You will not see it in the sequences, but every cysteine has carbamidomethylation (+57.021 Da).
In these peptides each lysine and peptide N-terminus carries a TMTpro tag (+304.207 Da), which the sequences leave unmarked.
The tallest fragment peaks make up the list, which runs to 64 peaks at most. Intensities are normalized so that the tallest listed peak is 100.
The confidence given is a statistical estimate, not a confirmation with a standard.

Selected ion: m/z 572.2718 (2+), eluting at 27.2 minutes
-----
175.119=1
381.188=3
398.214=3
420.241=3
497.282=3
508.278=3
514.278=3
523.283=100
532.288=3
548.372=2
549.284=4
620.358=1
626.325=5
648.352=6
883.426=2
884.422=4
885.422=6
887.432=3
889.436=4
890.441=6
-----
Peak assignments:
175.119  y1 +R
420.241  b1 +D
549.284  b2 +E
648.352  b3 +V
398.214  y4-H3PO4
497.282  y5-H3PO4
626.325  y6-H3PO4
620.358  a3
523.283  parent-H3PO4++
Ranking:
1. DEVPGS(+79.97)R | 98%
Modifications: phosphorylation on S6
Precursor error: -0.3 ppm
Backbone bonds with an ion: 4 of 6
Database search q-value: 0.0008
Source protein: Pericentrin (PCNT, O95613)
Residues: 2945-2951
Precursor neutral mass: 1142.529 Da
Residues the ladder does not order: P4-S6

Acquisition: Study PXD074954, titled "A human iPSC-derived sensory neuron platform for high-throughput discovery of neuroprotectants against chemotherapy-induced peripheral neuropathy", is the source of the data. Sample from Homo sapiens. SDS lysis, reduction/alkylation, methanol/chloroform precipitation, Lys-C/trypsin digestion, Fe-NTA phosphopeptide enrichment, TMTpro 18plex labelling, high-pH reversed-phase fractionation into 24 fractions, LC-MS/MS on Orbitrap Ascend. The sample was digested using trypsin. The instrument was Orbitrap Ascend, and the fragmentation method was HCD.